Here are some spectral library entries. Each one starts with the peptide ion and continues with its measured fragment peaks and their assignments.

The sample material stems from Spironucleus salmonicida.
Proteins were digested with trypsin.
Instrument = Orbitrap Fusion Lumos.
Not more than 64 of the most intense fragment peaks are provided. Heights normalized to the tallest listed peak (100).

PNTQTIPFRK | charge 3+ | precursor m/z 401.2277
122.081 5
129.102 9 y1-H2O
136.075 2
147.113 3 y1
158.092 2
167.081 2
173.128 8
175.118 5
187.143 2
199.180 2
201.123 2
212.102 9 b2
225.042 2
240.115 4
262.626 4
274.170 10 y4(2+)
286.186 2 y2-NH3
295.102 2
295.139 4 b3-H2O
300.688 5
305.672 2
313.150 15 b3
315.202 4
322.186 2
330.176 4
384.201 4
390.234 4
395.202 5
419.239 40
430.233 4
441.207 12 b4
450.281 10 y3
460.249 3
507.219 5
524.244 22 b5-H2O
530.307 6 y4-NH3
542.255 13 b5
547.333 100 y4
572.245 6
600.369 6
602.347 8
761.460 2 y6
788.483 2
971.322 1
Est. probability: 0.99

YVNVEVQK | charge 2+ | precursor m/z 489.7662
122.081 3
129.102 11 y1-H2O
130.086 3 y1-NH3
136.070 4
136.075 92 Y immonium
147.113 6 y1
186.123 4 internal VN-CO
187.144 7
190.122 3
214.118 16 internal VN
228.133 8 internal VQ
229.117 2 internal VE
235.143 100 a2
240.133 2
257.160 9 y2-H2O
258.144 15 y2-NH3
263.138 16 b2
275.170 21 y2
326.132 2
343.159 25 internal NVE
374.238 16 y3
377.181 8 b3
442.228 12 internal VNVE
485.268 7 y4-H2O
496.370 2
503.281 14 y4
558.294 2
602.348 15 y5
604.327 4
699.365 14 y6-NH3
716.391 86 y6
716.451 4
727.361 3
733.373 4
761.392 3
815.459 22 y7
909.585 2
973.035 3
973.152 6
973.237 3
Est. probability: 0.99

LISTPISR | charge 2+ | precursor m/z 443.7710
129.102 2
166.061 3
175.119 3 y1
183.149 2
199.180 35 a2
227.175 7 b2
234.123 3
251.150 6
285.134 3
377.202 3
387.711 12
398.218 2
455.262 6 y4-NH3
472.288 20 y4
490.286 2
573.336 6 y5
612.345 2
616.339 4
624.345 5
637.356 9
642.357 5 y6-H2O
660.367 100 y6
773.452 7 y7
774.465 4
Est. probability: 0.99

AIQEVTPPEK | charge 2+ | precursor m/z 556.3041
157.133 25 a2
185.128 3 b2
187.143 5
342.164 7
452.249 7 y4-H2O
455.236 32 y8-H2O(2+)
470.259 100 y4
495.817 5
571.307 36 y5
670.376 8 y6
671.378 9
781.409 7 y7-H2O
799.416 39 y7
896.440 8
910.451 25 y8-NH3
927.478 35 y8
971.744 8
971.840 9
Est. probability: 0.99

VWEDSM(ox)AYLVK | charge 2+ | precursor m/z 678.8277
127.086 17
129.102 11 y1-H2O
187.086 20
246.180 13 y2
248.854 13
258.160 33 a2
286.155 26 b2
359.265 20 y3
378.343 15
522.325 16 y4
528.362 29
572.102 64
660.544 18
878.459 23 y8-CH4SO
942.458 27 y8
968.379 21
968.482 31
968.575 43
1007.506 57 y9-CH4SO
1071.503 100 y9
Est. probability: 0.99